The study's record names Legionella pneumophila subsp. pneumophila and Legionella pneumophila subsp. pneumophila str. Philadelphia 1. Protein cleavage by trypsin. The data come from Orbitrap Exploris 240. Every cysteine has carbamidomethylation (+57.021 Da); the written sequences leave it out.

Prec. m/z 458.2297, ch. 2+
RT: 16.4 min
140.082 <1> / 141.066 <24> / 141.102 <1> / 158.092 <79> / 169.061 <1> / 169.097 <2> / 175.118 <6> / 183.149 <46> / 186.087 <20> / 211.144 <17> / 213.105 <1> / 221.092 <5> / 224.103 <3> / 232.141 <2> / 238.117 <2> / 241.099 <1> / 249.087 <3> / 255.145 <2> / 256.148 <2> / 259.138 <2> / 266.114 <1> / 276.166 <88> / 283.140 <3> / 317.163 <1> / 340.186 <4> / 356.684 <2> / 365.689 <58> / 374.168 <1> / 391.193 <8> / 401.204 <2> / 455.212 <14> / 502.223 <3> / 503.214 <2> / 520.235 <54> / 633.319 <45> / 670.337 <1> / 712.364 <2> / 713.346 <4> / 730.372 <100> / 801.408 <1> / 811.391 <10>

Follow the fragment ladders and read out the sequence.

At charge 2+, a precursor m/z of 458.2297 gives a neutral mass of 914.445 Da.

y series | from C-terminus | start H2O + H+ (19.018):
y1 175.118: +156.100 = R
y2 276.166: +101.048 = T
y3 391.193: +115.027 = D
y4 520.235: +129.042 = E
y5 633.319: +113.084 = L/I
y6 730.372: +97.053 = P
y7 801.408: +71.036 = A
Remainder from the last y ion to MH+: 114.04 = N

With a proton (1.007) as the starting point, the b ladder from the N-terminus reads:
b2 186.087: +185.080 = a mass that would fit A + N, or G + Q
b3 283.140: +97.053 = P

The matched peptide is NAPIEDTR, calculated mass 914.446 Da. The masses do not tell L from I, so that choice is not read from the ladders.

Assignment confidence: very strong
Peaks accounted for: 175.118 -> y1; 276.166 -> y2; 391.193 -> y3; 520.235 -> y4; 633.319 -> y5; 317.163 -> y5++; 730.372 -> y6; 365.689 -> y6++; 801.408 -> y7; 401.204 -> y7++; 186.087 -> b2; 283.140 -> b3; 259.138 -> y2-NH3; 374.168 -> y3-NH3; 502.223 -> y4-H2O; 503.214 -> y4-NH3; 712.364 -> y6-H2O; 713.346 -> y6-NH3; 356.684 -> y6-H2O++; 169.061 -> b2-NH3; 266.114 -> b3-NH3; 158.092 -> a2; 255.145 -> a3; 141.102 -> internal-AP-CO; 169.097 -> internal-AP; 183.149 -> internal-PI-CO; 211.144 -> internal-PI; 340.186 -> internal-PIE; 455.212 -> internal-PIED